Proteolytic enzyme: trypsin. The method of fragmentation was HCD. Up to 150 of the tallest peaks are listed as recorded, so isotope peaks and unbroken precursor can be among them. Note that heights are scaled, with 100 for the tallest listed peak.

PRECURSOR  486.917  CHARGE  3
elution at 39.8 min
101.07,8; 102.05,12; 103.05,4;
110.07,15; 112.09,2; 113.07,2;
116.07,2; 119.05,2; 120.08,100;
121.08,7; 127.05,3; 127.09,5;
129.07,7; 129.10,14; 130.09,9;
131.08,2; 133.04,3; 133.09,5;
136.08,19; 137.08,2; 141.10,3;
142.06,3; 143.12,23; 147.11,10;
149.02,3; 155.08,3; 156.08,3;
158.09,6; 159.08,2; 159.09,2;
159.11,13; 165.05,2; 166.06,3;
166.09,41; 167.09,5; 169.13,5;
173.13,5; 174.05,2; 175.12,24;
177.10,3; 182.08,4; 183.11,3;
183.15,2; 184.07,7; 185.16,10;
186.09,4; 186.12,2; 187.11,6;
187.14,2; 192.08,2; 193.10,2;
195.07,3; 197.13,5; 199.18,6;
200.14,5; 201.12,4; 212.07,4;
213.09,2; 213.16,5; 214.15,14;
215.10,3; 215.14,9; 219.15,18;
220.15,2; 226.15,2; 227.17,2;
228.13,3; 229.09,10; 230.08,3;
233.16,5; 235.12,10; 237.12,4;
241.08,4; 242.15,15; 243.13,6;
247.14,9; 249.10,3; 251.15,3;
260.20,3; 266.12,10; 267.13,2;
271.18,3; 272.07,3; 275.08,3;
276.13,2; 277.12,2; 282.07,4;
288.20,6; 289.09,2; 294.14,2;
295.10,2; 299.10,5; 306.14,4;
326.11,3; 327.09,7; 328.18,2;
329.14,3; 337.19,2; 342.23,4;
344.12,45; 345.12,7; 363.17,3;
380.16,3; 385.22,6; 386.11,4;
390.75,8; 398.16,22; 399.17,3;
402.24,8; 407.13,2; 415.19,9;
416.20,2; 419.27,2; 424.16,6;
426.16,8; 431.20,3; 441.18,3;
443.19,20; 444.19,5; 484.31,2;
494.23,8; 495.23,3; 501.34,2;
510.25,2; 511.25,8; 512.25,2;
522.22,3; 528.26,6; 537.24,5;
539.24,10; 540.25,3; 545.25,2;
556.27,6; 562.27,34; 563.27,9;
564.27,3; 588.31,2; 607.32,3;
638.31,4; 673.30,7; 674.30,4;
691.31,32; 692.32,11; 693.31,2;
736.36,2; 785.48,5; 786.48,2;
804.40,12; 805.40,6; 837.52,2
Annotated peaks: 344.12: b3; 562.27: y4; 691.31: y5; 175.12: y1; 443.19: b4; 804.40: y6; 102.05: E immonium; 692.32: y5 iso1; 539.24: b5-NH3; 229.09: b2; 563.27: y4 iso1; 415.19: a4; 426.16: b4-NH3; 402.24: y3; 327.09: b3-NH3; 345.12: b3 iso1; 385.22: y3-NH3; 805.40: y6 iso1; 288.20: y2; 158.09: y1-NH3; 556.27: b5; 444.19: b4 iso1; 638.31: b6-NH3; 212.07: b2-NH3; 133.04: C(cam) immonium; 329.14: internal NDV; 540.25: b5-NH3 iso1; 271.18: y2-NH3; 326.11: b3-H2O; 564.27: y4 iso2; 693.31: y5 iso2; 112.09: R-NH3 immonium; 545.25: y4-NH3; 416.20: a4 iso1; 328.18: internal DVL
Candidate sequences:
1) [Carbamidomethyl]-GNDVLVIEC[Carbamidomethyl]NLR [0.70]